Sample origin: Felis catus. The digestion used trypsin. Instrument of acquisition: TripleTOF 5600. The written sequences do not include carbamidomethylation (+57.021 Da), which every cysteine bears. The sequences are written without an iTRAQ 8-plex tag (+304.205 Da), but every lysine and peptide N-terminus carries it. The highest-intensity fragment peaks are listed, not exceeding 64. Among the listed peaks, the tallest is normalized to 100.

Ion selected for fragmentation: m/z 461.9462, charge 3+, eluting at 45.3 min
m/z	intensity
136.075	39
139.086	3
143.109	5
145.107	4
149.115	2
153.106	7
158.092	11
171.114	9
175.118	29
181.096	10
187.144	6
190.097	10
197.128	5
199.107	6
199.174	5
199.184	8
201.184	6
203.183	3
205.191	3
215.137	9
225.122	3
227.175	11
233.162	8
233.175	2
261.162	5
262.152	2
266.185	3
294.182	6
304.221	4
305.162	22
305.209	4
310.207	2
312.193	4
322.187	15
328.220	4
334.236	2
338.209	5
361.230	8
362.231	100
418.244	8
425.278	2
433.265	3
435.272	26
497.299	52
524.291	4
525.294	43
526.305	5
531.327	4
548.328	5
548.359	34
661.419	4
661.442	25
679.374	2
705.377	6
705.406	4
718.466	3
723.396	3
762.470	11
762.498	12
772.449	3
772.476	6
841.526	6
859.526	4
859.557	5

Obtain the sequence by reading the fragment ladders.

Precursor neutral mass is 1382.817 Da (m/z 461.9462, charge state 3+).

The y ions, taken from the C-terminus, build up from water plus a proton (19.018):
y1 175.118: +156.100 = R
y2 322.187: +147.069 = F
y3 435.272: +113.085 = L/I
y4 548.359: +113.087 = L/I
y5 661.442: +113.083 = L/I
y6 762.498: +101.056 = T
Between the last y ion and the whole peptide (MH+): 621.33 = a gap consistent with M + W, after taking off the terminal +304.21

b series, reading in from the N-terminus, initial value a proton (1.007):
b1 362.231: +361.224 = G with the terminal +304.21
b2 525.294: +163.063 = Y
b4 723.396: +198.102 = a gap consistent with P + T

Across the two ladders, b 525.294 to the complement of y 762.498: 97.04 = P

The matching sequence is GYPTLLLFR, which has a calculated mass of 1382.823 Da. These steps cannot tell L from I.

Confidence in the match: 99%
Matched peaks: {"Y immonium": 136.075, "y1-NH3": 158.092, "int. PT-CO": 171.114, "y1": 175.118, "int. PT-H2O": 181.096, "int. TL-CO": 187.144, "int. TL-H2O": 197.128, "int. PT": 199.107, "int. TL": 215.137, "int. LL": 227.175, "int. PTL-H2O": 294.182, "y2-NH3": 305.162, "int. PTL": 312.193, "y2": 322.187, "int. TLL": 328.220, "a1": 334.236, "b1": 362.231, "y3-NH3": 418.244, "int. PTLL": 425.278, "y3": 435.272, "a2": 497.299, "b2": 525.294, "y4-NH3": 531.327, "y4": 548.359, "y5": 661.442, "b4-H2O": 705.377, "b4": 723.396, "y6": 762.498, "y7-H2O": 841.526, "y7": 859.526}